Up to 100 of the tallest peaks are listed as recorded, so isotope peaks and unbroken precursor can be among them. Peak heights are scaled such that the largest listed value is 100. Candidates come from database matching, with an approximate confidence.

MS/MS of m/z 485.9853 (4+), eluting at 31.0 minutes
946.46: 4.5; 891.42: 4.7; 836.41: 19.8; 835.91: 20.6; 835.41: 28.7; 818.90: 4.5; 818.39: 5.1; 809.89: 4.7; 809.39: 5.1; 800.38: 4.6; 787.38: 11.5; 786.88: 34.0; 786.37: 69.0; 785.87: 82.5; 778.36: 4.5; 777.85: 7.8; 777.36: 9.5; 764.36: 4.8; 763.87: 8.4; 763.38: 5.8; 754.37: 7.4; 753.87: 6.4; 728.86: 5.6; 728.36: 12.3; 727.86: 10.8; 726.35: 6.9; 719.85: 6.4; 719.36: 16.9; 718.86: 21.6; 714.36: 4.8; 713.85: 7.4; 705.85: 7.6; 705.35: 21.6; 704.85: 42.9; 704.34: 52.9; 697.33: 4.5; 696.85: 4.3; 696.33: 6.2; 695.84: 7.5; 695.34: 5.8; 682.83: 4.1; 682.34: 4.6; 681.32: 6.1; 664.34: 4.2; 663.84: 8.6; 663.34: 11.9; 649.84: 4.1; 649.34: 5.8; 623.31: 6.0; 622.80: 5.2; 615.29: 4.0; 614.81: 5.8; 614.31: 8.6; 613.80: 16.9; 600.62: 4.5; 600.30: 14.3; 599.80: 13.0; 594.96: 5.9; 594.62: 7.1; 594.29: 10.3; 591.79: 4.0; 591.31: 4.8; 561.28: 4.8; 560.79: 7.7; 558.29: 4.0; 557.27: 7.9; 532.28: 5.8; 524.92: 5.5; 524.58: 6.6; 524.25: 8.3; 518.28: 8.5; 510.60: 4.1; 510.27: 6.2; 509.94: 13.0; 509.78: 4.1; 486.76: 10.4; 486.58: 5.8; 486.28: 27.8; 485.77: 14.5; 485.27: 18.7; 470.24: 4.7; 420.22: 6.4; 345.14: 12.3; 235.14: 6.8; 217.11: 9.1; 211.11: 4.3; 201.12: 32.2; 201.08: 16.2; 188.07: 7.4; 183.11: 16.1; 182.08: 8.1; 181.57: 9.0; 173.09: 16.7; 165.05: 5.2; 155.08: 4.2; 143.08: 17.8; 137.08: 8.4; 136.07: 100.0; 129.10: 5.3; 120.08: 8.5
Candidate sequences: {"AAEVYGTERQPRTHYY": "fairly high"}
Modified residues: none; Elemental formula: C86H125N25O27; Monoisotopic mass: 1939.9177 Da; Mass error: -2.9 ppm; Bond coverage: 7 of 15; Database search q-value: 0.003; From protein: Lactotransferrin (LTF, P02788); Species: Homo sapiens; Neutral mass: 1939.912 Da; Stretches of unproven order: G6-E8, R9-H14
Fragment assignments: y1 = 182.08 | y2 = 345.14 | y8^2+ = 560.79 | y11^2+ = 704.34 | y12^2+ = 785.87 | y12^3+ = 524.25 | y13^2+ = 835.41 | y13^3+ = 557.27 | b2 = 143.08 | y6-18 = 818.39 | y7-18 = 946.46 | y11-18^2+ = 695.34 | y11-17^2+ = 695.84 | y12-17^2+ = 777.36 | y14-17^2+ = 891.42 | imm(Y) = 136.07 | imm(Y) isotope = 137.08 | y12^3+ isotope = 524.58 | y11^2+ isotope = 704.85 | y11^2+ 2nd isotope = 705.35 | y11^2+ 3rd isotope = 705.85 | y12-17^2+ isotope = 777.85 | y12-17^2+ 2nd isotope = 778.36 | y12^2+ isotope = 786.37 | y12^2+ 2nd isotope = 786.88 | y12^2+ 3rd isotope = 787.38 | y13^2+ isotope = 835.91 | y13^2+ 2nd isotope = 836.41

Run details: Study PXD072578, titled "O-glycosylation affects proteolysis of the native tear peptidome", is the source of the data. Origin (species): Homo sapiens. The spectra come from peptides that were not subjected to protease digestion. Instrument and fragmentation method: Orbitrap Eclipse, HCD.